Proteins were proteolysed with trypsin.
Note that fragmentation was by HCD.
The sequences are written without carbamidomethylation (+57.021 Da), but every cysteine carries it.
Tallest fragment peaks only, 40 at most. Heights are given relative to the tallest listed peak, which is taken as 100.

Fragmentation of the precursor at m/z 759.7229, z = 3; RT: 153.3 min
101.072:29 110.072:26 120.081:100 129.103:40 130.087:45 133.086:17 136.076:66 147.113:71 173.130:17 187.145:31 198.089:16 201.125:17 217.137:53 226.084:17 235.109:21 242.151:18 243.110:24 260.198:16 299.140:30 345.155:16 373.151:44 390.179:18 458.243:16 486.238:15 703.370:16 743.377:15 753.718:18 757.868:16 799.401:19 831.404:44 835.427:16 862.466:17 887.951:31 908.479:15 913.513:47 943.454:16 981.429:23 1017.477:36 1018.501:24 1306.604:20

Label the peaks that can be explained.
y1 at 147.113 | y2 at 260.198 | y6 at 703.370 | y8 at 913.513 | y13 2+ at 757.868 | y14 2+ at 831.404 | y15 2+ at 887.951 | b2 at 243.110 | b3 at 390.179 | y1-H2O at 129.103 | y1-NH3 at 130.087 | y14-CH4SO 2+ at 799.401 | b2-NH3 at 226.084 | b3-NH3 at 373.151 | b4-NH3 at 486.238 | b16-H2O 2+ at 943.454 | a1 at 101.072 | precursor-H2O 3+ at 753.718 | immonium H at 110.072 | immonium F at 120.081

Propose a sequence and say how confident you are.
  QNFLLFDM(+15.99)TTHPLTNNNIK, 99%

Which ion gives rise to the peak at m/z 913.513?
The signal at m/z 913.513 is annotated y8: the last 8 residues (PLTNNNIK), charge 1+.